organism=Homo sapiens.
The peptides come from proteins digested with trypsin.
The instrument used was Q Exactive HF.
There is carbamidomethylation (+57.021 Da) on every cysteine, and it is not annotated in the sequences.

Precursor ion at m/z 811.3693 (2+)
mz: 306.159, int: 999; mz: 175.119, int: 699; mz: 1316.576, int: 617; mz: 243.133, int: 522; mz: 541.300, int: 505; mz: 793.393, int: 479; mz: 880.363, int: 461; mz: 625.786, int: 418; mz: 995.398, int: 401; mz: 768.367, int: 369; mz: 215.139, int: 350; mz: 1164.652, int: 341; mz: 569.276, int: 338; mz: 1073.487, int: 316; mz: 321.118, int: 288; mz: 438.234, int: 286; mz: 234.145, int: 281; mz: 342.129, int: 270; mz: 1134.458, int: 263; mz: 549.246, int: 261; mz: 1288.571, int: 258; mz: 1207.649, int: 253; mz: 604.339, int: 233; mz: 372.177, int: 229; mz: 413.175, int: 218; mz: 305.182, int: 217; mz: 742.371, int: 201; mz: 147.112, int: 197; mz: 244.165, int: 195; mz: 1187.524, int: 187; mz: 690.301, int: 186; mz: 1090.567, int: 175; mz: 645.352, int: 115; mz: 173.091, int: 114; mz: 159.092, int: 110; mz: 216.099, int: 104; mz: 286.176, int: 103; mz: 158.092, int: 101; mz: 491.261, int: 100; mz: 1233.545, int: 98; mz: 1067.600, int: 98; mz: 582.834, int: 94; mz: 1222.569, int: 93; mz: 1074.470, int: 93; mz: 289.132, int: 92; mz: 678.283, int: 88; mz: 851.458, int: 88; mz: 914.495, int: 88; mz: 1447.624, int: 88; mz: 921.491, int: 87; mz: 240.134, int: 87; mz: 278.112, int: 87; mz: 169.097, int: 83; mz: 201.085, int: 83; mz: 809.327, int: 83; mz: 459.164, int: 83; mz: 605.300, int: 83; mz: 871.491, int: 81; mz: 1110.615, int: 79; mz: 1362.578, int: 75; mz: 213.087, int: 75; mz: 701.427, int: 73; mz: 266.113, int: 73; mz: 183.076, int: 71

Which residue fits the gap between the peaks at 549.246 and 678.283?
Observed 129.037, residue mass 129.043, matched to glutamate (E).

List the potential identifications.
  IEEVRDAMENEMR (0.99)

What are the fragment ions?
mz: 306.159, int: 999 [y2+]; mz: 175.119, int: 699 [y1+]; mz: 1316.576, int: 617 [b11+]; mz: 243.133, int: 522 [b2+]; mz: 541.300, int: 505 [n/a]; mz: 793.393, int: 479 [n/a]; mz: 880.363, int: 461 [y7+]; mz: 625.786, int: 418 [y10++]; mz: 995.398, int: 401 [y8+]; mz: 768.367, int: 369 [n/a]; mz: 215.139, int: 350 [a2+]; mz: 1164.652, int: 341 [n/a]; mz: 569.276, int: 338 [n/a]; mz: 1073.487, int: 316 [b9+]; mz: 321.118, int: 288 [n/a]; mz: 438.234, int: 286 [n/a]; mz: 234.145, int: 281 [n/a]; mz: 342.129, int: 270 [n/a]; mz: 1134.458, int: 263 [y9-NH3+]; mz: 549.246, int: 261 [y4+]; mz: 1288.571, int: 258 [n/a]; mz: 1207.649, int: 253 [n/a]; mz: 604.339, int: 233 [n/a]; mz: 372.177, int: 229 [b3+]; mz: 413.175, int: 218 [n/a]; mz: 305.182, int: 217 [n/a]; mz: 742.371, int: 201 [b6+]; mz: 147.112, int: 197 [n/a]; mz: 244.165, int: 195 [n/a]; mz: 1187.524, int: 187 [b10+]; mz: 690.301, int: 186 [y11++]; mz: 1090.567, int: 175 [n/a]; mz: 645.352, int: 115 [n/a]; mz: 173.091, int: 114 [n/a]; mz: 159.092, int: 110 [n/a]; mz: 216.099, int: 104 [n/a]; mz: 286.176, int: 103 [n/a]; mz: 158.092, int: 101 [y1-NH3+]; mz: 491.261, int: 100 [n/a]; mz: 1233.545, int: 98 [y10-NH3+]; mz: 1067.600, int: 98 [n/a]; mz: 582.834, int: 94 [n/a]; mz: 1222.569, int: 93 [n/a]; mz: 1074.470, int: 93 [n/a]; mz: 289.132, int: 92 [y2-NH3+]; mz: 678.283, int: 88 [y5+]; mz: 851.458, int: 88 [n/a]; mz: 914.495, int: 88 [n/a]; mz: 1447.624, int: 88 [b12+]; mz: 921.491, int: 87 [n/a]; mz: 240.134, int: 87 [n/a]; mz: 278.112, int: 87 [n/a]; mz: 169.097, int: 83 [n/a]; mz: 201.085, int: 83 [n/a]; mz: 809.327, int: 83 [y6+]; mz: 459.164, int: 83 [n/a]; mz: 605.300, int: 83 [n/a]; mz: 871.491, int: 81 [n/a]; mz: 1110.615, int: 79 [n/a]; mz: 1362.578, int: 75 [y11-NH3+]; mz: 213.087, int: 75 [n/a]; mz: 701.427, int: 73 [n/a]; mz: 266.113, int: 73 [n/a]; mz: 183.076, int: 71 [n/a]